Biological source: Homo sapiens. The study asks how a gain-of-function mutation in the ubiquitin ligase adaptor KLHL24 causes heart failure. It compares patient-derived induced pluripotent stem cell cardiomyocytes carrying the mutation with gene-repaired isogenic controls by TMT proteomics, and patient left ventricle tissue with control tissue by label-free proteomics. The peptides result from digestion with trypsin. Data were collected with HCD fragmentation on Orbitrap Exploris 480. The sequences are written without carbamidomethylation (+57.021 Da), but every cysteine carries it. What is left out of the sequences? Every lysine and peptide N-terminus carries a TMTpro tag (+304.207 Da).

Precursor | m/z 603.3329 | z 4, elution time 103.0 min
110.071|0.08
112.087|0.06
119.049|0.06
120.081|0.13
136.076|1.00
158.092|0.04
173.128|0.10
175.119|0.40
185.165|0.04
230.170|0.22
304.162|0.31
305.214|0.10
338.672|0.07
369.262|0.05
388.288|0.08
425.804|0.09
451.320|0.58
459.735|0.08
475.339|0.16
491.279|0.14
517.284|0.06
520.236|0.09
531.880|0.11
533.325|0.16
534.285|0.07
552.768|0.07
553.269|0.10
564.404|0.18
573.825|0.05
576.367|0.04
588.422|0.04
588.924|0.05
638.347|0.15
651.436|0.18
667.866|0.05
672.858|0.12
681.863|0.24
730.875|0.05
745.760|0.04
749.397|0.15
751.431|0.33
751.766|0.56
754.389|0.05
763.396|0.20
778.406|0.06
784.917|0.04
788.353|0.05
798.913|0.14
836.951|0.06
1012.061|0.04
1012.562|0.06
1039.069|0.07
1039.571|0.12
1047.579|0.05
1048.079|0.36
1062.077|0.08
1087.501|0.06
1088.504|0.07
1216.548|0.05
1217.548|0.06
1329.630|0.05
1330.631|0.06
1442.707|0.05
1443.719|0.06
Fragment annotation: 451.320 (y1) | 564.404 (y2) | 651.436 (y3) | 533.325 (b2) | 517.284 (b6++) | 573.825 (b7++) | 638.347 (b8++) | 681.863 (b9++) | 763.396 (b10++) | 798.913 (b11++) | 672.858 (b9-H2O++) | 754.389 (b10-H2O++) | 112.087 (imm R-NH3) | 136.076 (imm Y) | 305.214 (cleaved tag)
Assignment: IDTRNELESYAYSLK 99%
PTMs: only the fixed ones
Molecular formula: C95[13C]14H174N22[15N]4O34
Calculated mass: 2409.3037 Da
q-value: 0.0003
Source protein: Endoplasmic reticulum chaperone BiP (HSPA5, P11021)
Taxon: Homo sapiens